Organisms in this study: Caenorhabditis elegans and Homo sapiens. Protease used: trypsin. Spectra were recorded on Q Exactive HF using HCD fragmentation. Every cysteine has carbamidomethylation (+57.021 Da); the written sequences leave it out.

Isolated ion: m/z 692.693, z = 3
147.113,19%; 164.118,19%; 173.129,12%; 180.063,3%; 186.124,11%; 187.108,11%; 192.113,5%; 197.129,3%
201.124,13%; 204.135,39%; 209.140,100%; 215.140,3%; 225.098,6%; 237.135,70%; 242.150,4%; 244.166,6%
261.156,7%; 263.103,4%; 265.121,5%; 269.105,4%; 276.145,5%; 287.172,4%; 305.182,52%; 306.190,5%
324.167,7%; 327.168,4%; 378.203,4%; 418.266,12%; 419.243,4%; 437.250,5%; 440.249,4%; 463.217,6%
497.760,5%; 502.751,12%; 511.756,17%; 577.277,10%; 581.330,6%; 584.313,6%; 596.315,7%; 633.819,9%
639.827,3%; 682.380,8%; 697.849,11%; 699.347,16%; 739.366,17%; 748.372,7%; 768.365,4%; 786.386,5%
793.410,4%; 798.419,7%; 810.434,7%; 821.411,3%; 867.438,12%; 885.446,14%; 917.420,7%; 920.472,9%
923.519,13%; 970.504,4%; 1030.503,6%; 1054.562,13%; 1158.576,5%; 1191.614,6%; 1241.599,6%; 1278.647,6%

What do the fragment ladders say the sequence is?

The precursor sits at m/z 692.693 with charge 3+, so the neutral mass is 2075.057 Da.

y series, C-terminal residue first, counted from water plus a proton (19.018):
y1 147.113: +128.095 = K
y2 204.135: +57.022 = G
y3 305.182: +101.047 = T
y4 418.266: +113.084 = L/I
y5 581.330: +163.064 = Y
y6 682.380: +101.050 = T
y7 810.434: +128.054 = Q
y8 923.519: +113.085 = L/I
y9 1054.562: +131.043 = M
y10 1191.614: +137.052 = H
y11 1278.647: +87.033 = S
From the final y ion to the full peptide (MH+): 797.42 = residues not identified by this step

b series, read from the N-terminus, beginning at a proton (1.007):
b2 237.135: +236.128 = a mass that would fit H + V
b3 324.167: +87.032 = S
b4 437.250: +113.083 = L/I
b6 699.347: +262.097 = a mass that would fit D + F, or M + M
b7 798.419: +99.072 = V
b8 885.446: +87.027 = S

Result: (236.128 Da)SL(262.097 Da)VSHMLQTYLTGK, incomplete where a mass is shown. I and L are not distinguished.

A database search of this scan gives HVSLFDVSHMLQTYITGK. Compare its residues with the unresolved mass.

236.128: HV, 236.127 by calculation
262.097: FD, 262.095 by calculation
Whole peptide: calculated 2075.051 Da, measured 2075.057.

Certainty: 99%
Interpreted peaks: {"147.113": "y(1)", "204.135": "y(2)", "305.182": "y(3)", "418.266": "y(4)", "581.330": "y(5)", "682.380": "y(6)", "810.434": "y(7)", "923.519": "y(8)", "1054.562": "y(9)", "1191.614": "y(10)", "596.315": "y(10)++", "1278.647": "y(11)", "639.827": "y(11)++", "920.472": "y(16)++", "237.135": "b(2)", "324.167": "b(3)", "437.250": "b(4)", "699.347": "b(6)", "798.419": "b(7)", "885.446": "b(8)", "511.756": "b(9)++", "577.277": "b(10)++", "633.819": "b(11)++", "697.849": "b(12)++", "748.372": "b(13)++", "186.124": "y(2)-H2O", "187.108": "y(2)-NH3", "287.172": "y(3)-H2O", "201.124": "y(4)-NH3++", "793.410": "y(7)-NH3", "419.243": "b(4)-H2O", "867.438": "b(8)-H2O", "502.751": "b(9)-H2O++", "739.366": "b(13)-H2O++", "209.140": "a(2)", "197.129": "int(IT-H2O)", "215.140": "int(IT)", "225.098": "int(SH)", "242.150": "int(LQ)", "263.103": "int(FD)", "265.121": "int(TY)", "269.105": "int(HM)", "378.203": "int(TYI)", "463.217": "int(SLFD)"}